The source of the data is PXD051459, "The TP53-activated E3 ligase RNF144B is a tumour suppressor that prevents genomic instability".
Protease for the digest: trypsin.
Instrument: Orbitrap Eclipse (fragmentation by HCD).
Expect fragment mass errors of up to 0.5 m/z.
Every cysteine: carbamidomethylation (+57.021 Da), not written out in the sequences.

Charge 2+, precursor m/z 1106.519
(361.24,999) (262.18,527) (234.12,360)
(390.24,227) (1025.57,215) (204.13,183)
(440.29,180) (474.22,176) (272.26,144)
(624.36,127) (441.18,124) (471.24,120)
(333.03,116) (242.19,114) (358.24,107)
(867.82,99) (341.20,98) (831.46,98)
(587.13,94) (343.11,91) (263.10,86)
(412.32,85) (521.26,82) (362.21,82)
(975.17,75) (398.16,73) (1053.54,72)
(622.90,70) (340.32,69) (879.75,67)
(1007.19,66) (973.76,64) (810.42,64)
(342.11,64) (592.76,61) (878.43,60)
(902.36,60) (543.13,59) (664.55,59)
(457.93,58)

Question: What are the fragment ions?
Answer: 204.13 is y2, 390.24 is y3, 624.36 is y5, 810.42 is y7, 1025.57 is y10, 262.18 is b2, 361.24 is b3, 474.22 is b4, 831.46 is b8, 343.11 is b3-H2O, 234.12 is a2, 362.21 is b3 isotope

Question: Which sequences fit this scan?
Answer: NFVIQGGDPTGTGTGGESFWGK, 0.99